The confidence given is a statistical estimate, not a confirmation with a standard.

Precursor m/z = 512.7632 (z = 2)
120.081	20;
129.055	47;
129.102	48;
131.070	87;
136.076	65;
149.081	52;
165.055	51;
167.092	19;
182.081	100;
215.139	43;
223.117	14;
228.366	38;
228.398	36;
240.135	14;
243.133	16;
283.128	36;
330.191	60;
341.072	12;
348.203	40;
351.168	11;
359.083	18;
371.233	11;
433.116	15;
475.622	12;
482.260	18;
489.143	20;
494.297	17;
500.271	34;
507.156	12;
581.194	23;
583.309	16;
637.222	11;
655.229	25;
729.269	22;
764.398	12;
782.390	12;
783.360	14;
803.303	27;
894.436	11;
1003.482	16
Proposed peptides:
- LEKEIETY (prob. 0.99)
Mods: none
Chemical formula: C46H73N9O17
Calculated mass: 1023.5124 Da
Bonds covered: 4 of 7
Termini: one end was not made by the enzyme
Residues the ladder does not order: L1-E2, K3-E4, I5-E6
Ions assigned: {"y1": 182.081, "imm Y": 136.076, "a2": 215.139, "y2": 283.128, "b4": 500.271, "b4-H2O": 482.260, "b2": 243.133, "y6": 782.390}

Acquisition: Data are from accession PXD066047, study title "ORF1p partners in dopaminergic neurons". Species in the dataset: Homo sapiens and Mus musculus. Conditions of this sample: material: differentiated dopaminergic neurons. Protein digestion was performed with trypsin. Spectra were acquired by HCD fragmentation; the instrument was Orbitrap Exploris 480.